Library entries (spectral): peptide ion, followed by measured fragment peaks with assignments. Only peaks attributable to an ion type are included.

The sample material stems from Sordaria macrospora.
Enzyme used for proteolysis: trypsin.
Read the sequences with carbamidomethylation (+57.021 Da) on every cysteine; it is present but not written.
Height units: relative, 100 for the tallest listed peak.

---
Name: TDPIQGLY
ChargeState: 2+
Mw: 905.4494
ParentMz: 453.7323
Mz: [70.0646,74.0608,84.0448,86.0970,101.0712,136.0758,143.1180,171.1128,182.0812,183.1491,186.0870,189.0872,211.1438,217.0822,242.1493,295.1640,296.1273,299.1724,314.1343,339.2029,396.2235,399.2225,427.2185,462.2350,509.3087,555.2722,594.2865,612.2973,690.3760,708.3503,725.3762]
abundance: [19,2,2,56,6,54,14,7,100,27,5,9,15,14,1,4,1,9,9,24,14,4,6,3,5,1,5,18,2,1,6]
label: ["imm. P","a1","imm. Q-NH3","imm. L/I","imm. Q","imm. Y","internal GL-CO","internal GL","y1","internal PI-CO","internal QG","a2","internal PI","b2","internal IQ","y2","b3-H2O","internal IQG","b3","internal PIQ","internal PIQG","a4","b4","y4-H2O","internal PIQGL","b5","b6-H2O","b6","y6","b7-NH3","b7"]
How sure: very strong, 99%